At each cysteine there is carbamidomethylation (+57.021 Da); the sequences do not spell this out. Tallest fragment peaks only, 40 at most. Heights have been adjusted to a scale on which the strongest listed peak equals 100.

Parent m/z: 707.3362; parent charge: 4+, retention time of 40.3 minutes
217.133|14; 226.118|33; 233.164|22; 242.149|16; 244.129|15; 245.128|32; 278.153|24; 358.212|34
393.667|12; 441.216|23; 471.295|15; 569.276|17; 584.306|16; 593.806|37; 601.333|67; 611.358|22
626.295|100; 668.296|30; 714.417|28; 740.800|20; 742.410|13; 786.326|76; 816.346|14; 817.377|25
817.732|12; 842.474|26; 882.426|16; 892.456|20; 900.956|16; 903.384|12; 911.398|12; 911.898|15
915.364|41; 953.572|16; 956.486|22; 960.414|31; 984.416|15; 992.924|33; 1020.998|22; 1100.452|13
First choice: DKPFILQYEVLHQDGQECGGAYMK, secure, 99%
Modifications: only the fixed ones
Calculated mass: 2825.3153 Da
Bonds covered: 14 of 23
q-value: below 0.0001
Neutral mass: 2825.316 Da
Stretches of unproven order: D1-K2, P3-I5, E9-L11, H12-D14, G20-A21, M23-K24
Annotated peaks:
217.133|14 = internal PF-28; 226.118|33 = b(2)-18; 233.164|22 = ?; 242.149|16 = internal LQ; 244.129|15 = b(2); 245.128|32 = internal PF; 278.153|24 = y(2); 358.212|34 = internal PFI
393.667|12 = y(7)^2; 441.216|23 = y(3); 471.295|15 = internal PFIL; 569.276|17 = y(5); 584.306|16 = b(5)-17; 593.806|37 = ?; 601.333|67 = b(5); 611.358|22 = ?
626.295|100 = y(6); 668.296|30 = ?; 714.417|28 = b(6); 740.800|20 = y(13)^2; 742.410|13 = ?; 786.326|76 = y(7); 816.346|14 = ?; 817.377|25 = ?
817.732|12 = ?; 842.474|26 = b(7); 882.426|16 = ?; 892.456|20 = b(15)^2; 900.956|16 = ?; 903.384|12 = ?; 911.398|12 = y(16)^2; 911.898|15 = y(16)^2 iso1
915.364|41 = y(8); 953.572|16 = ?; 956.486|22 = b(16)^2; 960.414|31 = ?; 984.416|15 = y(17)-17^2; 992.924|33 = y(17)^2; 1020.998|22 = b(17)^2; 1100.452|13 = y(10)

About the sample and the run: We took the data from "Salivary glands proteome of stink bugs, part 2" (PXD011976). This sample is of Nezara viridula origin. Conditions of this sample: material: salivary glands; sex and stage: mature female; extract: soluble protein extract, trypsin digest. The peptides come from proteins digested with trypsin. Mass spectrometer: Q Exactive Plus.